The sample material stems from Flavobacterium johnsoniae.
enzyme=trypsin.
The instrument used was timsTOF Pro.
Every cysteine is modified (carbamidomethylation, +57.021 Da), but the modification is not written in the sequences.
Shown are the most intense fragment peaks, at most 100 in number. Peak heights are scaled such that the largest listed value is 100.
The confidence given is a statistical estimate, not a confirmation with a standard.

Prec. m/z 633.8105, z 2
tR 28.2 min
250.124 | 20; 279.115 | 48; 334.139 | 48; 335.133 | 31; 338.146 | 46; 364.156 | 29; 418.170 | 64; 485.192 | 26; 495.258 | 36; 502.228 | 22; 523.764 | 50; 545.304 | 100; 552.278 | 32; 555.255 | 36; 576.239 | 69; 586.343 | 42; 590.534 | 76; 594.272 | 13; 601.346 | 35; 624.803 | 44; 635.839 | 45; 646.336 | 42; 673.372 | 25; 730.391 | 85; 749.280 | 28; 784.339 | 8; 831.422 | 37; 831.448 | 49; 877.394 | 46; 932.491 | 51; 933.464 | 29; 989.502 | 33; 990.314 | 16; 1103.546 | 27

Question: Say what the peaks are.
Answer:
ion	m/z
b4	335.133
b5-H2O	418.170
y10(2+)	495.258
y11(2+)	523.764
y5	545.304
y12(2+)	552.278
b7-H2O	576.239
prec-H2O(2+)	624.803
y6	673.372
y7	730.391
y8	831.422
y9	932.491
y10	989.502
y12	1103.546

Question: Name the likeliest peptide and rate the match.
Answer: YGGGTTGQAEAVR, probability 99%

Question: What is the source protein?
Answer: Small ribosomal subunit protein uS9 (rpsI, A0A1M6R974), residues 66 to 78.

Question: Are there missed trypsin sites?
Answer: There are none.

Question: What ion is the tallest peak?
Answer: mz=545.304; ion=y5; description=the last 5 residues (AEAVR), charge 1+

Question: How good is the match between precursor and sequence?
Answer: The computed m/z is 633.8073; the error is therefore +5.1 ppm.